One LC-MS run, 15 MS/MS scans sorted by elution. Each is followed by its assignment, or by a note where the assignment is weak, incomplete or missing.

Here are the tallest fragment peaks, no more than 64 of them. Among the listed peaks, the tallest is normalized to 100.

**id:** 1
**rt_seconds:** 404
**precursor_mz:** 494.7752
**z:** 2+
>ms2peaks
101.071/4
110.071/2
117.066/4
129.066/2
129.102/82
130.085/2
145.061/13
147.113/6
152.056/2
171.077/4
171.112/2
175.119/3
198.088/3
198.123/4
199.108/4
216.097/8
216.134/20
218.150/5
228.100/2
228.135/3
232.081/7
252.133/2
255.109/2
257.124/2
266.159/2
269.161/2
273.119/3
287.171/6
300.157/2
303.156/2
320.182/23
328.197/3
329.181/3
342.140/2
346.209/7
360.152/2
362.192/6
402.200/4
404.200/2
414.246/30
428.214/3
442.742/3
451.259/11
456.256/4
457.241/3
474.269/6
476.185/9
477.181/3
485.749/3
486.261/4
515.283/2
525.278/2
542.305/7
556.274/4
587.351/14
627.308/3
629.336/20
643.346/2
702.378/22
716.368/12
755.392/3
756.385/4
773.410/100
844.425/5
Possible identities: {"SKADIQQAK": 0.99}
Modified residues: none
Formula: C41H73N13O15
Share of listed intensity explained: 62%
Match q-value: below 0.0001
Protein's organism: Akkermansia muciniphila
Precursor neutral mass: 987.536 Da
Fragment matches:
m/z 101.071: imm. Q
m/z 129.102: y1-H2O
m/z 130.085: y1-NH3
m/z 147.113: y1
m/z 198.123: b2-H2O
m/z 199.108: b2-NH3
m/z 216.134: b2
m/z 218.150: y2
m/z 257.124: internal QQ
m/z 269.161: b3-H2O
m/z 287.171: b3
m/z 300.157: internal ADI
m/z 328.197: y3-H2O
m/z 329.181: y3-NH3
m/z 346.209: y3
m/z 402.200: b4
m/z 428.214: internal ADIQ
m/z 442.742: y8-NH3²⁺
m/z 451.259: y8²⁺
m/z 456.256: y4-H2O
m/z 457.241: y4-NH3
m/z 474.269: y4
m/z 486.261: precursor-NH3²⁺
m/z 515.283: b5
m/z 587.351: y5
m/z 643.346: b6
m/z 702.378: y6
m/z 756.385: y7-NH3
m/z 773.410: y7
Probable second peptide in the scan: SGAGSSQPAAR [z=2] - b2 145.061, y1 175.119, b3 216.097, b4 273.119, b5 360.152, y4 414.246, y5 542.305, y6 629.336, y7 716.368, y9 844.425

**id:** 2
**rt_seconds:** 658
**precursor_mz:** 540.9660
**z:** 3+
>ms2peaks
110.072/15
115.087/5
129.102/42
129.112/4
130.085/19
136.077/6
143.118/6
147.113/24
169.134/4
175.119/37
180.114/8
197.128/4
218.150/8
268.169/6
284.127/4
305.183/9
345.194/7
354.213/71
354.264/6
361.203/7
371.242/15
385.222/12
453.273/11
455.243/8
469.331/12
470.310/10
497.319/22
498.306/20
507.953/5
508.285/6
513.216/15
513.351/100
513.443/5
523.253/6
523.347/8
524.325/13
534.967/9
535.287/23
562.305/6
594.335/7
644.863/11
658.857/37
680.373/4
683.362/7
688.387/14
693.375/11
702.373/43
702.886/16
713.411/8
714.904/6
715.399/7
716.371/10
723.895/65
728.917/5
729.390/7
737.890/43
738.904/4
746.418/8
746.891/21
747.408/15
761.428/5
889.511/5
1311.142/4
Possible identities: {"RVELPPGRPNAESAK": 0.99}
Modified residues: none
Formula: C69H117N23O22
Share of listed intensity explained: 44%
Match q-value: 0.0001
Protein's organism: Akkermansia muciniphila
Precursor neutral mass: 1619.876 Da
Fragment matches:
m/z 129.102: y1-H2O
m/z 129.112: a1
m/z 130.085: y1-NH3
m/z 147.113: y1
m/z 218.150: y2
m/z 305.183: y3
m/z 385.222: b3
m/z 453.273: b8²⁺
m/z 470.310: a4
m/z 498.306: b4
m/z 534.967: precursor-H2O³⁺
m/z 535.287: precursor-NH3³⁺
m/z 562.305: y11²⁺
m/z 594.335: b11²⁺
m/z 658.857: b12²⁺
m/z 683.362: y13²⁺
m/z 693.375: b13-H2O²⁺
m/z 702.373: b13²⁺
m/z 716.371: y7
m/z 723.895: y14-H2O²⁺
m/z 729.390: b14-NH3²⁺
m/z 737.890: b14²⁺

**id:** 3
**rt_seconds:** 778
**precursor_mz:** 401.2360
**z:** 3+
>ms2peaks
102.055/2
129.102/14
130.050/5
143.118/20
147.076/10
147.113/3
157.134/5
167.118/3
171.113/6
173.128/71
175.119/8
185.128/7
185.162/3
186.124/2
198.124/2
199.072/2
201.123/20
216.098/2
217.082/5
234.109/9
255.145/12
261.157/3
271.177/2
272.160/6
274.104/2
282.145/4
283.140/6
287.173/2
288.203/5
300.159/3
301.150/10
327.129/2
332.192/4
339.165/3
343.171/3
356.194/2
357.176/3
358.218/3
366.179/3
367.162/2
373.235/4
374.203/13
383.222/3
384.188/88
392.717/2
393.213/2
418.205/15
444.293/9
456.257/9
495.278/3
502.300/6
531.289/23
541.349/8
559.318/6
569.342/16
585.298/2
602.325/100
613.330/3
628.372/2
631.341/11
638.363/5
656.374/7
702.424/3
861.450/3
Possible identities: {"VLKGSSADGVLR": 0.90}
Modified residues: none
Formula: C51H92N16O17
Share of listed intensity explained: 7%
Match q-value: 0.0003
Protein's organism: Akkermansia muciniphila
Precursor neutral mass: 1200.686 Da
Fragment matches:
m/z 175.119: y1
m/z 185.162: a2
m/z 271.177: y2-NH3
m/z 288.203: y2
m/z 444.293: y4
m/z 495.278: y10²⁺
m/z 559.318: y5
m/z 613.330: y6-NH3
m/z 861.450: y9

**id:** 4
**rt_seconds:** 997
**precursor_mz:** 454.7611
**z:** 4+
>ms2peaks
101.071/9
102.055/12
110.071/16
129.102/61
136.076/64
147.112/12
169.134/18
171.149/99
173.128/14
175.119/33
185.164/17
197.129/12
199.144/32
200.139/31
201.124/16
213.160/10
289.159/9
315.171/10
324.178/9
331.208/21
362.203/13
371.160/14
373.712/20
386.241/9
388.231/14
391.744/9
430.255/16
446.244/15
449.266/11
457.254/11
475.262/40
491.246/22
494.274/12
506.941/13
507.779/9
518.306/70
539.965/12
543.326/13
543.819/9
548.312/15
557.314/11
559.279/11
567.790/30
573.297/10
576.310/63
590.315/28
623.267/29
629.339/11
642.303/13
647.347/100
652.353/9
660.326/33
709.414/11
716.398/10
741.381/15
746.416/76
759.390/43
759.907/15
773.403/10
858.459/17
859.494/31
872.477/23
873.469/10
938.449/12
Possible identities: unknown
Precursor neutral mass: 1815.015 Da

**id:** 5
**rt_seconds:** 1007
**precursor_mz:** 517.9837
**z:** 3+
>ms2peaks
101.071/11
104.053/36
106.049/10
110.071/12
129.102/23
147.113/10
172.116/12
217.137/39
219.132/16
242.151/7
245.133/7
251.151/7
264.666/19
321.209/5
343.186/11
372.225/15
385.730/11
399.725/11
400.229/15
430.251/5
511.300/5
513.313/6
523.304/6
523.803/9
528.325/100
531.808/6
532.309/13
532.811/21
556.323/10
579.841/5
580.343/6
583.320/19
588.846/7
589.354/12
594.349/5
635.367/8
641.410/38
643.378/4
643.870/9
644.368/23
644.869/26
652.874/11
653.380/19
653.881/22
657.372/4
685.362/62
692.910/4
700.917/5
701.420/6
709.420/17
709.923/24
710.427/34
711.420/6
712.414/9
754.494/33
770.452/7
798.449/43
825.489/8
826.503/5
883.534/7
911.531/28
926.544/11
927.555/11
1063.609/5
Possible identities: {"LRTGQEIILPQRK": 0.99}
Modified residues: none
Formula: C68H122N22O19
Share of listed intensity explained: 43%
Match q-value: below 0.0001
Protein's organism: Akkermansia muciniphila
Precursor neutral mass: 1550.929 Da
Fragment matches:
m/z 101.071: imm. Q
m/z 129.102: y1-H2O
m/z 147.113: y1
m/z 264.666: y4²⁺
m/z 321.209: y5²⁺
m/z 343.186: b6²⁺
m/z 399.725: b7²⁺
m/z 511.300: y4-NH3
m/z 528.325: y4
m/z 556.323: b5
m/z 641.410: y5
m/z 657.372: a6
m/z 685.362: b6
m/z 711.420: y12-NH3²⁺
m/z 754.494: y6
m/z 770.452: a7
m/z 798.449: b7
m/z 883.534: a8
m/z 911.531: b8

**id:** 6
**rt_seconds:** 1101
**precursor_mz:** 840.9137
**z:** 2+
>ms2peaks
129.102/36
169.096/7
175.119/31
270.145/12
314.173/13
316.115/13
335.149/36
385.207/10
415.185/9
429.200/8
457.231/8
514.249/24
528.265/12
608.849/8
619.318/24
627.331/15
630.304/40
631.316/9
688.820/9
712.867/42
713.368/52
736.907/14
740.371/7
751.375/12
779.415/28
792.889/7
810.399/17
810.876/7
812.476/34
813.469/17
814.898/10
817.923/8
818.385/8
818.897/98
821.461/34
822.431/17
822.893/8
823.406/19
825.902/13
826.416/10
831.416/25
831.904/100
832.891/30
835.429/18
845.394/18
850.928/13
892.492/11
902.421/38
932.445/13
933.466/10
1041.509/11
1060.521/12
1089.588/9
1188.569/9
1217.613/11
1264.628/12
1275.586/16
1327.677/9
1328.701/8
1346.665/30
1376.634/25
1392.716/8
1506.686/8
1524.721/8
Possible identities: {"TSVTSFRGPGVQEGCR": 0.90}
Modified residues: none
Formula: C69H113N23O24S
Share of listed intensity explained: 32%
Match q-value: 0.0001
Protein's organism: Akkermansia muciniphila
Precursor neutral mass: 1679.813 Da
Fragment matches:
m/z 175.119: y1
m/z 270.145: b3-H2O
m/z 335.149: y3
m/z 688.820: y13-NH3²⁺
m/z 779.415: b7
m/z 831.904: precursor-H2O²⁺
m/z 845.394: y8
m/z 902.421: y9
m/z 933.466: b9
m/z 1041.509: y10-NH3
m/z 1089.588: b11
m/z 1188.569: y11-NH3
m/z 1217.613: b12
m/z 1275.586: y12-NH3
m/z 1346.665: b13
m/z 1376.634: y13-NH3
m/z 1506.686: b15

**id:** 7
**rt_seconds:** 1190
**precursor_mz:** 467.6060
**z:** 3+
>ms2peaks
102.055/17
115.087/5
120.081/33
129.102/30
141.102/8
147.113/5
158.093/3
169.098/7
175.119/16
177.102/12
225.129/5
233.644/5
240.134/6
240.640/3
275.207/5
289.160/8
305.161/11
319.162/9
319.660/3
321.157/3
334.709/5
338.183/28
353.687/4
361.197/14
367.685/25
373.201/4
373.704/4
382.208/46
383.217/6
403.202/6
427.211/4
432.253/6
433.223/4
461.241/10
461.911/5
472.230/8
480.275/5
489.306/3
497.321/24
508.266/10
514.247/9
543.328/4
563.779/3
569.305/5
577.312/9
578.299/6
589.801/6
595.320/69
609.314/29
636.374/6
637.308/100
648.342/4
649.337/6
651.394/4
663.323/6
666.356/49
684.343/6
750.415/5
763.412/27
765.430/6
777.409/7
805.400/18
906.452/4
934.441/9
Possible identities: {"IRINPGNFVDKK": 0.90}
Modified residues: none
Formula: C63H105N19O17
Share of listed intensity explained: 16%
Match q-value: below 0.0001
Protein's organism: Akkermansia muciniphila
Precursor neutral mass: 1399.796 Da
Fragment matches:
m/z 120.081: imm. F
m/z 129.102: y1-H2O
m/z 147.113: y1
m/z 275.207: y2
m/z 383.217: b7²⁺
m/z 489.306: y4
m/z 497.321: b4
m/z 636.374: y5
m/z 651.394: b6
m/z 750.415: y6
m/z 765.430: b7
Probable second peptide in the scan: GFRFEPAEKYR [z=3] - y1 175.119, y2 338.183, b3 361.197, b4 508.266, y4 595.320, b5 637.308, y5 666.356, y6 763.412, b7 805.400, b8 934.441

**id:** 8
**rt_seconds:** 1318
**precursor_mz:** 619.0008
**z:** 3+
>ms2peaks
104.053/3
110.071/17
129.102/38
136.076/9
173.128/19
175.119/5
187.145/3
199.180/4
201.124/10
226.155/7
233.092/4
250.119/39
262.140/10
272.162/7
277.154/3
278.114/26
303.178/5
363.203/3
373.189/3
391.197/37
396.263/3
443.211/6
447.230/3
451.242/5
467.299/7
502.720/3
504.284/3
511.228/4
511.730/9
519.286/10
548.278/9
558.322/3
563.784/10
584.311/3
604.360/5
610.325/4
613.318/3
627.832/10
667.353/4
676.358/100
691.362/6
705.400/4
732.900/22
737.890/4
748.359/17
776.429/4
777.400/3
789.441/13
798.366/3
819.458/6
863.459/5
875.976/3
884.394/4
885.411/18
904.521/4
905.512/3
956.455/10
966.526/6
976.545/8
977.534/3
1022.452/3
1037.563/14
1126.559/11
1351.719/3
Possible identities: {"NYLIPKGLAHEATASNR": 0.99}
Modified residues: none
Formula: C81H131N25O25
Share of listed intensity explained: 65%
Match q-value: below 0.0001
Protein's organism: Akkermansia muciniphila
Precursor neutral mass: 1853.981 Da
Fragment matches:
m/z 110.071: imm. H
m/z 136.076: imm. Y
m/z 175.119: y1
m/z 226.155: internal PK
m/z 250.119: a2
m/z 277.154: internal YL
m/z 278.114: b2
m/z 363.203: a3
m/z 373.189: b3-H2O
m/z 391.197: b3
m/z 396.263: internal IPKG
m/z 443.211: y8²⁺
m/z 447.230: y4
m/z 467.299: internal PKGLA
m/z 504.284: b4
m/z 548.278: y5
m/z 563.784: y11²⁺
m/z 584.311: b5-NH3
m/z 604.360: internal PKGLAH
m/z 610.325: b11-NH3²⁺
m/z 613.318: precursor-NH3³⁺
m/z 627.832: y12²⁺
m/z 667.353: y13-H2O²⁺
m/z 676.358: y13²⁺
m/z 732.900: y14²⁺
m/z 748.359: y7
m/z 789.441: y15²⁺
m/z 885.411: y8
m/z 956.455: y9
m/z 1126.559: y11
m/z 1351.719: y13
Probable second peptide in the scan: TVAFKASSALKD [z=2] - b2 201.124, y2 262.140, b3 272.162, y7 691.362, y8 819.458, b9 863.459, y9 966.526, b10 976.545, y10 1037.563

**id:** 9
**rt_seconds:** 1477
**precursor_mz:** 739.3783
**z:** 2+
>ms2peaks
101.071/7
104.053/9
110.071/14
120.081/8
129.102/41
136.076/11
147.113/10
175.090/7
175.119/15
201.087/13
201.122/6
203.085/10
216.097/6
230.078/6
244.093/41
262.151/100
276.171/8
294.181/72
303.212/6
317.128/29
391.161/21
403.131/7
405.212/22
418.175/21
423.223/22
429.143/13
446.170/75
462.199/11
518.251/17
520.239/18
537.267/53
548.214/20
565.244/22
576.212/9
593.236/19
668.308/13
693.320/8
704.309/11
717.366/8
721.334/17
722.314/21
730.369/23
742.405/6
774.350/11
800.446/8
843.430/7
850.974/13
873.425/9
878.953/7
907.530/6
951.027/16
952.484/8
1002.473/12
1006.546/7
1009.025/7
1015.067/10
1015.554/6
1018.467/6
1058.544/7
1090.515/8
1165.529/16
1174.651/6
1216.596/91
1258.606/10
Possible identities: {"LSLEWRGTTGDSR": 0.90}
Modified residues: none
Formula: C62H100N20O22
Share of listed intensity explained: 23%
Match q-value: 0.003
Protein's organism: Akkermansia muciniphila
Precursor neutral mass: 1476.742 Da
Fragment matches:
m/z 175.119: y1
m/z 201.122: b2
m/z 262.151: y2
m/z 518.251: y9²⁺
m/z 693.320: y7
m/z 730.369: precursor-H2O²⁺
m/z 1018.467: y9-NH3
m/z 1216.596: b11

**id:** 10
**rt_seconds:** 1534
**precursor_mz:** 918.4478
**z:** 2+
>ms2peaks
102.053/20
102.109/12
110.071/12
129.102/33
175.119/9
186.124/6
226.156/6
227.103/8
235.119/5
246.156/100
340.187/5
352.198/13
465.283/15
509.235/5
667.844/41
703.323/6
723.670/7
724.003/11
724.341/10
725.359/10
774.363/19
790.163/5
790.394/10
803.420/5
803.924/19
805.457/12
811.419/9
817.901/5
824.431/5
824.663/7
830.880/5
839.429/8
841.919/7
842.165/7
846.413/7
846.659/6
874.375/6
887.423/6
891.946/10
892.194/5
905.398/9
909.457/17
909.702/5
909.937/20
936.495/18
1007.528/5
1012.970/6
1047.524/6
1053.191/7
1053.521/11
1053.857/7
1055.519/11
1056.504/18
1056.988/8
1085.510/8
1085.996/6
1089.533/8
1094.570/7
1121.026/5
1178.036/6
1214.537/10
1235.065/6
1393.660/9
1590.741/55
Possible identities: {"GSLEDYVGNREIAADAR": 0.90}
Modified residues: none
Formula: C76H122N24O29
Share of listed intensity explained: 33%
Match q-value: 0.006
Protein's organism: Akkermansia muciniphila
Precursor neutral mass: 1834.881 Da
Fragment matches:
m/z 175.119: y1
m/z 246.156: y2
m/z 667.844: y12²⁺
m/z 725.359: y13²⁺
m/z 846.413: y15²⁺
m/z 909.937: precursor-NH3²⁺
m/z 1055.519: y10-NH3
m/z 1590.741: b15

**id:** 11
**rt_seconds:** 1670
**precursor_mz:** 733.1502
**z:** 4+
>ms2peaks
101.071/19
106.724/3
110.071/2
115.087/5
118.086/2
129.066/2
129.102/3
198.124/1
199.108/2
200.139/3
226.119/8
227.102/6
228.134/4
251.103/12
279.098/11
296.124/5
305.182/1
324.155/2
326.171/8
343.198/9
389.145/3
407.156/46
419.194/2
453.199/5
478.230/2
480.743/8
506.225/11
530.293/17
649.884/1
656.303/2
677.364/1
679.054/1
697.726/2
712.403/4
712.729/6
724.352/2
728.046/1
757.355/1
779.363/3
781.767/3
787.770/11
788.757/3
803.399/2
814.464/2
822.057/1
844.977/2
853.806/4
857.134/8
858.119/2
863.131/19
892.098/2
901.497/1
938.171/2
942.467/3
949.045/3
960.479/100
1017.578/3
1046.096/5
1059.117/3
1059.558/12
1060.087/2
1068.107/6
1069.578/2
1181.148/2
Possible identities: {"GYMLKDRLLRPANVVVAHTPEPEPQV": 0.90}
Modified residues: none
Formula: C131H213N37O37S
Share of listed intensity explained: 28%
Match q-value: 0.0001
Protein's organism: Akkermansia muciniphila
Precursor neutral mass: 2928.572 Da
Fragment matches:
m/z 101.071: imm. Q
m/z 110.071: imm. H
m/z 118.086: y1
m/z 198.124: internal PQ-CO
m/z 199.108: internal TP
m/z 226.119: internal PQ
m/z 227.102: internal PE
m/z 228.134: y2-H2O
m/z 324.155: internal PEP
m/z 326.171: y3-NH3
m/z 343.198: y3
m/z 453.199: internal PEPE
m/z 712.403: b19³⁺
m/z 787.770: b21³⁺
m/z 814.464: b14²⁺
m/z 863.131: b23³⁺
m/z 938.171: b25³⁺
m/z 949.045: b17²⁺
m/z 1017.578: b18²⁺
m/z 1068.107: b19²⁺
m/z 1181.148: b21²⁺
Probable second peptide in the scan: DYQVPEGFPGATGK [z=2] - b2 279.098, y3 305.182, b3 407.156, b4 506.225, y6 530.293, y7 677.364, y10 960.479

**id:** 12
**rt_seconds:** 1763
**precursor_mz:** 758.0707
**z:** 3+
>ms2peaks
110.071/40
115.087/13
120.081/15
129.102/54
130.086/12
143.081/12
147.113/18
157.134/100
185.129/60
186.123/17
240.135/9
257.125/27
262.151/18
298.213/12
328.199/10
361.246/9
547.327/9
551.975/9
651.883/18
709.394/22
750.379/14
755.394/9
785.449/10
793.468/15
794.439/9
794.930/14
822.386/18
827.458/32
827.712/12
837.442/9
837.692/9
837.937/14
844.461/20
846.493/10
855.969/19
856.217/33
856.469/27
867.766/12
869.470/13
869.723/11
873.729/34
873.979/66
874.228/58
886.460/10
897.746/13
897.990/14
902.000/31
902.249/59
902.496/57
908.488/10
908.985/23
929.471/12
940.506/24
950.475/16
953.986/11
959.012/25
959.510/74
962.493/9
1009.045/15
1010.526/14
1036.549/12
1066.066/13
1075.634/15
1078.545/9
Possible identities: {"AANVTEVVFDRGGFKFCGKVK": 0.90}
Modified residues: none
Formula: C103H162N28O28S
Share of listed intensity explained: 14%
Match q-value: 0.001
Protein's organism: Akkermansia muciniphila
Precursor neutral mass: 2271.190 Da
Fragment matches:
m/z 115.087: a2
m/z 120.081: imm. F
m/z 129.102: y1-H2O
m/z 130.086: y1-NH3
m/z 143.081: b2
m/z 147.113: y1
m/z 257.125: b3
m/z 794.439: y14²⁺
m/z 908.488: y16²⁺
m/z 959.012: y17²⁺

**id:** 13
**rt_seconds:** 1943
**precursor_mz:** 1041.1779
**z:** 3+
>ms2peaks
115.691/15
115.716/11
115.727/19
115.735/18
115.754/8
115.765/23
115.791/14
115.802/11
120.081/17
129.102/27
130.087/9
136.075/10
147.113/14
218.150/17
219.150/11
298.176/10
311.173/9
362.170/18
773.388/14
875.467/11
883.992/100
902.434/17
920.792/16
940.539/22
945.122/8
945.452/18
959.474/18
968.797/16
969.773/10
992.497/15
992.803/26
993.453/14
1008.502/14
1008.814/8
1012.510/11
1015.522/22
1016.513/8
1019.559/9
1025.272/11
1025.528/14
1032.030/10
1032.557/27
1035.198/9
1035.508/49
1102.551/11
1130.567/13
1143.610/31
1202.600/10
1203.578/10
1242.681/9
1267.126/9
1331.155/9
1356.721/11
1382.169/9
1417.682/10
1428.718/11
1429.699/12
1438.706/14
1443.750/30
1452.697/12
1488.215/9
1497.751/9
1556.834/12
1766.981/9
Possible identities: {"VFDVQEAEKRQSQAAAEEVMRQCQAAAK": 0.90}
Modified residues: none
Formula: C129H213N41O45S2
Share of listed intensity explained: 28%
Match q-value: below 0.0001
Protein's organism: Akkermansia muciniphila
Precursor neutral mass: 3120.512 Da
Fragment matches:
m/z 120.081: imm. F
m/z 129.102: y1-H2O
m/z 130.087: y1-NH3
m/z 147.113: y1
m/z 218.150: y2
m/z 219.150: a2
m/z 362.170: b3
m/z 773.388: b13²⁺
m/z 875.467: y8
m/z 920.792: y25³⁺
m/z 1035.508: precursor-NH3³⁺
m/z 1102.551: y20²⁺
m/z 1202.600: b10
m/z 1267.126: y23²⁺
m/z 1331.155: y24²⁺
m/z 1417.682: b12
m/z 1429.699: y26-NH3²⁺
m/z 1452.697: b26²⁺
m/z 1488.215: b27²⁺

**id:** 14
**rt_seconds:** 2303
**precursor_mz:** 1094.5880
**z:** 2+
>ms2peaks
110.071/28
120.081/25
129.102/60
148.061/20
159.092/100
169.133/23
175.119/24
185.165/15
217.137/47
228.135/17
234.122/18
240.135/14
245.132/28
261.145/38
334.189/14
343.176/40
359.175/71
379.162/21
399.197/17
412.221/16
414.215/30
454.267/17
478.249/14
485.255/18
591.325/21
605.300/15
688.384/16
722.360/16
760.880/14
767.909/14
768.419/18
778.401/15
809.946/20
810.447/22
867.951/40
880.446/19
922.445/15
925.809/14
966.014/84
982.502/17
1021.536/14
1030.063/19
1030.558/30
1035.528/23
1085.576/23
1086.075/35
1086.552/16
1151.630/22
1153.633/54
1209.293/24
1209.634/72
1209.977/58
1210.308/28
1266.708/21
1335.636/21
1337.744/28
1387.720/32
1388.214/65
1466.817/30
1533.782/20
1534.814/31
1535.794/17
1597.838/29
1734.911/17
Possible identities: {"KEPVHMEALGQSLGFILYR": 0.90}
Modified residues: none
Formula: C100H158N26O27S
Share of listed intensity explained: 32%
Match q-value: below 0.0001
Protein's organism: Akkermansia muciniphila
Precursor neutral mass: 2187.161 Da
Fragment matches:
m/z 110.071: imm. H
m/z 120.081: imm. F
m/z 175.119: y1
m/z 240.135: b2-H2O
m/z 334.189: internal PVH
m/z 454.267: b4
m/z 591.325: b5
m/z 722.360: b6
m/z 867.951: y15²⁺
m/z 922.445: b8
m/z 966.014: y17²⁺
m/z 1021.536: y18-H2O²⁺
m/z 1035.528: b9
m/z 1085.576: precursor-H2O²⁺
m/z 1086.075: precursor-NH3²⁺
m/z 1153.633: y10
m/z 1266.708: y11
m/z 1337.744: y12
m/z 1466.817: y13
m/z 1597.838: y14
m/z 1734.911: y15

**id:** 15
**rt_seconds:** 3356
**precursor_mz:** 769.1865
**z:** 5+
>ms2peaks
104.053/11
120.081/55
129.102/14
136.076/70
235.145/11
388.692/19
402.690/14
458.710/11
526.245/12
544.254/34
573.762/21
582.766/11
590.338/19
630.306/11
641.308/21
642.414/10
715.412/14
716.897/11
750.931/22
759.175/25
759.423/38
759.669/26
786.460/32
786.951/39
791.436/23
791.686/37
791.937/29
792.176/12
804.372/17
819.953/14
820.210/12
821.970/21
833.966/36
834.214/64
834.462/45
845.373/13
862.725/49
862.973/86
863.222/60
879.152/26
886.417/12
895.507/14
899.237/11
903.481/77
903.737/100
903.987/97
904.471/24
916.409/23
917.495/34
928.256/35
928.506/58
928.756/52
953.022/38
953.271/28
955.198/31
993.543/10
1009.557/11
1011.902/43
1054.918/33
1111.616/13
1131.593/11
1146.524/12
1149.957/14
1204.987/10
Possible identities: {"TGRAEASGDAFTIMTADELDFAAAVENFIGKPIERK": 0.90}
Modified residues: none
Formula: C168H265N45O56S
Share of listed intensity explained: 18%
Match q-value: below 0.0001
Protein's organism: Akkermansia muciniphila
Precursor neutral mass: 3840.896 Da
Fragment matches:
m/z 104.053: imm. M
m/z 120.081: imm. F
m/z 129.102: y1-H2O
m/z 458.710: b10²⁺
m/z 573.762: b12-H2O²⁺
m/z 582.766: b12²⁺
m/z 630.306: b13-H2O²⁺
m/z 715.412: y12²⁺
m/z 750.931: y13²⁺
m/z 786.460: y14²⁺
m/z 821.970: y15²⁺
m/z 845.373: b9
m/z 895.507: y16²⁺
m/z 916.409: b10
m/z 953.022: y17²⁺
m/z 1009.557: y18²⁺
m/z 1131.593: y20²⁺
m/z 1146.524: b12-H2O

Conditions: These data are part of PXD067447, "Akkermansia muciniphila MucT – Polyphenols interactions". Taxon: Akkermansia muciniphila ATCC BAA-835. Cell pellets lysed by sonication in Tris buffer, proteins reduced, alkylated and trypsin digested; peptides analysed by nanoLC-MS/MS on an nLC1000 with an Orbitrap Exploris 480. Recorded for this sample: strain: MucT (ATCC BAA-835); material: cells; medium: basal medium; treatment: vehicle control; time: 21 h. The protease used was trypsin. Spectra were recorded on Orbitrap Exploris 480 using HCD fragmentation.